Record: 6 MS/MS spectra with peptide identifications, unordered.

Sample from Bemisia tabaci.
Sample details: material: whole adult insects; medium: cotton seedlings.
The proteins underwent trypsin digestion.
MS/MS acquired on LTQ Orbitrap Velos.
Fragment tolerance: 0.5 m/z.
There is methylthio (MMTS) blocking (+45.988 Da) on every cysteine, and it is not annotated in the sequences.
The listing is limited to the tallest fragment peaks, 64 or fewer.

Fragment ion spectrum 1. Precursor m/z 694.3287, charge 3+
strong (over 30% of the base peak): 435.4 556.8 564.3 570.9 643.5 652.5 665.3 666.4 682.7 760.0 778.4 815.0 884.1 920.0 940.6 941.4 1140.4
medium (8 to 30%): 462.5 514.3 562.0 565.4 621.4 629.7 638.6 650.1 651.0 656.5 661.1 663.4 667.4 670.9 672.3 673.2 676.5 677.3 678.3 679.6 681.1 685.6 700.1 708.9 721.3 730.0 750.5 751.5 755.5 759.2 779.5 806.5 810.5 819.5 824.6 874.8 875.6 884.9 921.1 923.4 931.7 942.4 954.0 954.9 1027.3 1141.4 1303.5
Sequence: NSLEEGMHEIYLTEIM[+15.9949]R
Confidence in the match: almost certain, 99%
Elemental formula: C88H141N23O31S2
Calculated monoisotopic mass: 2079.9605 Da
Explained intensity: 49%
Protein match: 4Fe-4S ferredoxin-type domain-containing protein (BEMITA_LOCUS7924, A0A9P0AEI8)
Explained peaks: 514.3 is b9(2+), 564.3 is y4, 565.4 is y4 13C, 570.9 is b10(2+), 643.5 is b11-H2O(2+), 652.5 is b11(2+), 661.1 is y10(2+), 665.3 is y5, 666.4 is y5 13C, 708.9 is b12(2+), 750.5 is b13-H2O(2+), 778.4 is y6, 779.5 is y6 13C, 815.0 is b14-H2O(2+), 819.5 is y13(2+), 884.1 is y14(2+), 940.6 is y15(2+), 954.0 is b16(2+), 1027.3 is b9, 1140.4 is b10, 1141.4 is b10 13C, 1303.5 is b11

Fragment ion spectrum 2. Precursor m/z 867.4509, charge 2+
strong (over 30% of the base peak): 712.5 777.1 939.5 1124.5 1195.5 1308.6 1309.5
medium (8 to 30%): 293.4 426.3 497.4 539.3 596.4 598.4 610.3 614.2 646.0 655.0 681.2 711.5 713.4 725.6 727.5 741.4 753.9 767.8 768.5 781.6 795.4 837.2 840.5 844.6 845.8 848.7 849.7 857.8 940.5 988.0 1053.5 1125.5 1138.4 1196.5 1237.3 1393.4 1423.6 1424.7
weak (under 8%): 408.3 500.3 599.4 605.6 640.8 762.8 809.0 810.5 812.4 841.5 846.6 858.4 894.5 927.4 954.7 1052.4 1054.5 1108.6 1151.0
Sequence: KLVGVVDEVNAAIDEY
Confidence in the match: almost certain, 99%
Elemental formula: C77H124N18O27
Calculated monoisotopic mass: 1732.8883 Da
Explained intensity: 73%
Protein match: Transcriptional coactivator p15 (PC4) C-terminal domain-containing protein (BEMITA_LOCUS3683, A0A9P0A4I0)
Explained peaks: 426.3 is y3, 497.4 is b5, 539.3 is y4, 596.4 is b6, 598.4 is b12(2+), 610.3 is y5, 655.0 is b13(2+), 681.2 is y6, 711.5 is b7, 712.5 is b14(2+), 777.1 is b15(2+), 795.4 is y7, 812.4 is a8, 840.5 is b8, 841.5 is b8 13C, 858.4 is prec-H2O(2+), 894.5 is y8, 939.5 is b9, 940.5 is b9 13C, 1053.5 is b10, 1054.5 is b10 13C, 1124.5 is b11, 1125.5 is b11 13C, 1138.4 is y10, 1195.5 is b12, 1196.5 is b12 13C, 1237.3 is y11, 1308.6 is b13, 1309.5 is b13 13C, 1393.4 is y13, 1423.6 is b14, 1424.7 is b14 13C

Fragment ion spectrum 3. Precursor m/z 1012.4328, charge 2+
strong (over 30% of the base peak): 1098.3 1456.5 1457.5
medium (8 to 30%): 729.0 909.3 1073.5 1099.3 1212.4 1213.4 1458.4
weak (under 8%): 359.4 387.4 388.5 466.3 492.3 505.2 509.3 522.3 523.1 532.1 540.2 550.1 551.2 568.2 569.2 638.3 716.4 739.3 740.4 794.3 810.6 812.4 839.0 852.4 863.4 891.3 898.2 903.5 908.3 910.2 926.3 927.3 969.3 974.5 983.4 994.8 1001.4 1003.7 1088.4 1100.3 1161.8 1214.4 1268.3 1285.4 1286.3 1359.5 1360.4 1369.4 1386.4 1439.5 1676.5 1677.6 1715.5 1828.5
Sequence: SMEGYPFNPCLTEAQYK
Confidence in the match: almost certain, 99%
Elemental formula: C89H130N20O28S3
Calculated monoisotopic mass: 2022.8526 Da
Explained intensity: 78%
Explained peaks: 509.3 is y4, 540.2 is a5, 550.1 is b5-H2O, 551.2 is b5-H2O 13C, 568.2 is b5, 569.2 is b5 13C, 638.3 is y5, 729.0 is y12(2+), 739.3 is y6, 740.4 is y6 13C, 794.3 is b7-H2O, 812.4 is b7, 839.0 is y14(2+), 852.4 is y7, 903.5 is y15(2+), 908.3 is b8-H2O, 909.3 is b8-NH3, 910.2 is b8-NH3 13C, 926.3 is b8, 927.3 is b8 13C, 983.4 is y8-H2O, 1001.4 is y8, 1098.3 is y9, 1099.3 is y9 13C, 1212.4 is y10, 1213.4 is y10 13C, 1268.3 is b11-NH3, 1285.4 is b11, 1286.3 is b11 13C, 1359.5 is y11, 1369.4 is b12-NH3, 1386.4 is b12, 1456.5 is y12, 1457.5 is y12 13C

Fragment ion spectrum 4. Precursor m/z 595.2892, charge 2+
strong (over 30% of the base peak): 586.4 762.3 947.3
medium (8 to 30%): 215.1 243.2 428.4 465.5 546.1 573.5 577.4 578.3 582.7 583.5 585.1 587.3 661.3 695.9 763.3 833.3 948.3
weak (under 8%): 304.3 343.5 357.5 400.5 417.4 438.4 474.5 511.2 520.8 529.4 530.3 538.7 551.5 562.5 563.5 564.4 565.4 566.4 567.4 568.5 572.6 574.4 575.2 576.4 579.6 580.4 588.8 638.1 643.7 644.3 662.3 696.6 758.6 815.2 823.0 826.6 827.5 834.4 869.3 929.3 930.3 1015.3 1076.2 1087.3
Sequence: IENATDEIER
Confidence in the match: almost certain, 99%
Elemental formula: C48H80N14O21
Calculated monoisotopic mass: 1188.5622 Da
Explained intensity: 60%
Protein match: GMP synthase (glutamine-hydrolyzing) (BEMITA_LOCUS7668, A0A9P0ACC2)
Explained peaks: 215.1 is a2, 243.2 is b2, 304.3 is y2, 428.4 is b4, 465.5 is y8-H2O(2+), 511.2 is b5-H2O, 546.1 is y4, 586.4 is prec-H2O(2+), 661.3 is y5, 662.3 is y5 13C, 762.3 is y6, 763.3 is y6 13C, 833.3 is y7, 834.4 is y7 13C, 869.3 is b8-NH3, 929.3 is y8-H2O, 947.3 is y8, 948.3 is y8 13C, 1015.3 is b9

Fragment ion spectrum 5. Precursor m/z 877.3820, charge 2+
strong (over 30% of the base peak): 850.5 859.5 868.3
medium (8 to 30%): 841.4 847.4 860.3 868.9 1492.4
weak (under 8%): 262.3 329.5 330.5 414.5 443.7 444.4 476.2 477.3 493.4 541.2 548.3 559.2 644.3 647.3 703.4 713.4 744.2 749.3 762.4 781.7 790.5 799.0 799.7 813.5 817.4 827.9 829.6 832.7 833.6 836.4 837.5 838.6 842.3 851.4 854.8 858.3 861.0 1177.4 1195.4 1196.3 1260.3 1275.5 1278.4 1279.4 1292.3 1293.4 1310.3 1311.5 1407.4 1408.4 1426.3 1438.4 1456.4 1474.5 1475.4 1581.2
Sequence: GRDDDRYGGGNDVDSR
Confidence in the match: highly likely, 90%
Elemental formula: C67H104N26O30
Calculated monoisotopic mass: 1752.7412 Da
Explained intensity: 36%
Protein match: RNA-binding protein cabeza (BEMITA_LOCUS695, A0A9P0C061)
Explained peaks: 262.3 is y2, 444.4 is b4, 476.2 is y4, 559.2 is b5, 790.5 is b15(2+), 850.5 is a7, 858.3 is y9-H2O, 868.3 is prec-H2O(2+), 1195.4 is y11, 1196.3 is y11 13C, 1260.3 is b12-H2O, 1278.4 is b12, 1279.4 is b12 13C, 1474.5 is b14-H2O, 1492.4 is b14

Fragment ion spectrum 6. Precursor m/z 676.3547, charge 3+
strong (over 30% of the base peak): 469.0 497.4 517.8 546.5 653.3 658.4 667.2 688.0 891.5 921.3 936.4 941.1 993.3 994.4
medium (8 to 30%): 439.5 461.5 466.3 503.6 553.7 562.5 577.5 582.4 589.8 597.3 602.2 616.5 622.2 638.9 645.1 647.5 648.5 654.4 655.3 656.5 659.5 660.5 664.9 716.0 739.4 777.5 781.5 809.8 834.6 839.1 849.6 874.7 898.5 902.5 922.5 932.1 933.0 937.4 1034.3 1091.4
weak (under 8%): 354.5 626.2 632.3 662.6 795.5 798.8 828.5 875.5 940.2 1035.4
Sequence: HAVTMLPGGGIGPELMGYVK
Confidence in the match: almost certain, 99%
Elemental formula: C91H147N23O25S2
Calculated monoisotopic mass: 2026.0380 Da
Explained intensity: 65%
Protein match: Isopropylmalate dehydrogenase-like domain-containing protein (BEMITA_LOCUS13554, A0A9P0F7K2)
Explained peaks: 461.5 is b10(2+), 466.3 is y4, 469.0 is y8(2+), 497.4 is y9(2+), 517.8 is b11(2+), 546.5 is b12(2+), 553.7 is y10(2+), 582.4 is y11(2+), 597.3 is y5, 653.3 is b6, 654.4 is b6 13C, 688.0 is y14(2+), 716.0 is b15(2+), 781.5 is b16(2+), 809.8 is y16(2+) or b17(2+), 839.1 is y7, 891.5 is b18(2+), 921.3 is b10, 922.5 is b10 13C, 936.4 is y8, 937.4 is y8 13C, 941.1 is b19(2+), 993.3 is y9, 994.4 is y9 13C, 1034.3 is b11, 1035.4 is b11 13C, 1091.4 is b12